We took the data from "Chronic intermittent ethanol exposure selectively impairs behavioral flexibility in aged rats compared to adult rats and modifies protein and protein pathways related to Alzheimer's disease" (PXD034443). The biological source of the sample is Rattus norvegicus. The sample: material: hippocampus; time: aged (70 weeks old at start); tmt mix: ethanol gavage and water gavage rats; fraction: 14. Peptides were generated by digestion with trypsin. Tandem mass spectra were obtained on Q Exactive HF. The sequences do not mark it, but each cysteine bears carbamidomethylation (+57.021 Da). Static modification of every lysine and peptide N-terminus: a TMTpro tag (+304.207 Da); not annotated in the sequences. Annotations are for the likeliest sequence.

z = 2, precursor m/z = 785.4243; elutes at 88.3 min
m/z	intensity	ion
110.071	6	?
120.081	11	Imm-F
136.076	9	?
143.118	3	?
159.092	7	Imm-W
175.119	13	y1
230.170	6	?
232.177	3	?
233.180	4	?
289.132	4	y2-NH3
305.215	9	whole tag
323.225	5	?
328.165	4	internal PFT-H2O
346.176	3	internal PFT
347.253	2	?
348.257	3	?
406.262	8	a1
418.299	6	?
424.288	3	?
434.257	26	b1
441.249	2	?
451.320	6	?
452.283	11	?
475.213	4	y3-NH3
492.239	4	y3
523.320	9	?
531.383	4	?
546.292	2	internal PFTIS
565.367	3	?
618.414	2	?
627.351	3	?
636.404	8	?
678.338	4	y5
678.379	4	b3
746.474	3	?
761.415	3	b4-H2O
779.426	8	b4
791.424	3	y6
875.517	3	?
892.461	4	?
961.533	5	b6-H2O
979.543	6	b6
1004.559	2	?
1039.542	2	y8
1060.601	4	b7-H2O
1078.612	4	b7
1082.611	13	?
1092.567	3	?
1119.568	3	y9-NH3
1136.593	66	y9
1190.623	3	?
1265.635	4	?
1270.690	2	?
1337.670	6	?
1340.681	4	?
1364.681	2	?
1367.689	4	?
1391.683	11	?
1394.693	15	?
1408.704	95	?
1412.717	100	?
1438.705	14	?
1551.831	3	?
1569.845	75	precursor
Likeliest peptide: EPFTISVWMR, probability 99%
PTMs: only the fixed ones | Formula: C67[13C]7H113N15[15N]2O18S | Calculated mass: 1568.8346 Da | Share of listed intensity explained: 42% | Order not shown by the fragments: W8-M9